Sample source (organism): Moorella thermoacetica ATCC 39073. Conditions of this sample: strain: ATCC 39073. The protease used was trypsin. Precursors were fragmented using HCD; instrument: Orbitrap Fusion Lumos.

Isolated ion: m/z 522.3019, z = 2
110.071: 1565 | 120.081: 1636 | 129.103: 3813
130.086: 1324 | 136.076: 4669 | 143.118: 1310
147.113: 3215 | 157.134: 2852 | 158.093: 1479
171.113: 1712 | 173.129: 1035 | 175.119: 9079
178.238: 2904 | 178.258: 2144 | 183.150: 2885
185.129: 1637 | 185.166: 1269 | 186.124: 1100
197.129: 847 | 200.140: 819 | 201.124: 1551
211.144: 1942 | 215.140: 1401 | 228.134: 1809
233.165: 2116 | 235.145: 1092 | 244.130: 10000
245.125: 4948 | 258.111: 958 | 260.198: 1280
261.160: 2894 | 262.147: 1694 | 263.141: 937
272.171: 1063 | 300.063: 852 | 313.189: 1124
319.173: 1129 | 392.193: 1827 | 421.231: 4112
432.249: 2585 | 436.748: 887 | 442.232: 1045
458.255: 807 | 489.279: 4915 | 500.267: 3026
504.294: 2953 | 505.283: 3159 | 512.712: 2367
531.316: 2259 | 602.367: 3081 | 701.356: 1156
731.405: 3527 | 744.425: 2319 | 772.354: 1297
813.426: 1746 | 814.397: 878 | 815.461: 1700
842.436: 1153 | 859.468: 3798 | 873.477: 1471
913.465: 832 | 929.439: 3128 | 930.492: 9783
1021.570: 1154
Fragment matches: 175.119 = y1 | 262.147 = y2 | 319.173 = y3 | 432.249 = y4 | 489.279 = y5 | 602.367 = y6 | 731.405 = y7 | 859.468 = y8 | 930.492 = y9 | 185.129 = b2 | 313.189 = b3 | 442.232 = b4 | 158.093 = y1-NH3 | 245.125 = y2-NH3 | 842.436 = y8-NH3 | 421.231 = y8-H2O(2+) | 913.465 = y9-NH3 | 157.134 = a2 | 228.134 = internal GLG
Likeliest peptide: IAQEIGLGSR
Confidence: 0.90
PTMs: none | Precursor mass error: +11.6 ppm | Explained intensity: 40% | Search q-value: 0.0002 | Neutral mass: 1042.589 Da